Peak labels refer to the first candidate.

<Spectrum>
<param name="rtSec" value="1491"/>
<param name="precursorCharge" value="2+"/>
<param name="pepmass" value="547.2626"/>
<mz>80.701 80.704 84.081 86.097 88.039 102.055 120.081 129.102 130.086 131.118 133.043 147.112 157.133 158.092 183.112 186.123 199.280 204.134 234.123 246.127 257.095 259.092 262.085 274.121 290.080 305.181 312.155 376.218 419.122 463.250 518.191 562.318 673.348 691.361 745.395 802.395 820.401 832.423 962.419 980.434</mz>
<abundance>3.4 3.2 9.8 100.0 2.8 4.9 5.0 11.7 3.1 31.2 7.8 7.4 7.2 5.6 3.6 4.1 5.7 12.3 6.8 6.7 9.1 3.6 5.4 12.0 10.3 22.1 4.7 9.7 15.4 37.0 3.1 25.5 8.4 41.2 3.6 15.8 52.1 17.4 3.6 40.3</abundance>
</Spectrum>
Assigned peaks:
84.081 → K-NH3 immonium
86.097 → L/I immonium
102.055 → E immonium
129.102 → y1-H2O
130.086 → y1-NH3
133.043 → C(cam) immonium
147.112 → y1
186.123 → y2-H2O
204.134 → y2
246.127 → a2
259.092 → internal EE
262.085 → internal C(+57.02)E-CO
274.121 → b2
290.080 → internal C(+57.02)E
305.181 → y3
376.218 → y4
419.122 → internal C(+57.02)EE
463.250 → y5
518.191 → internal C(+57.02)EEV
562.318 → y6
673.348 → y7-H2O
691.361 → y7
802.395 → y8-H2O
820.401 → y8
962.419 → y9-H2O
980.434 → y9
Proposed sequence: IC(+57.02)EEVSATGK
Estimated confidence: near certain
Other possibilities: none found
Modifications: carbamidomethylation on C2
Chemical formula: C44H76N12O18S
Theoretical neutral mass: 1092.5121 Da
Backbone bonds with an ion: 9 of 9
Organism: Schistosoma mansoni

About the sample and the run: This sample is of Schistosoma mansoni origin. The sample: material: esophageal fragment of adult worm; time: adult, 45 days after mouse infection. The digesting enzyme was trypsin. The measurements were made on Q Exactive HF.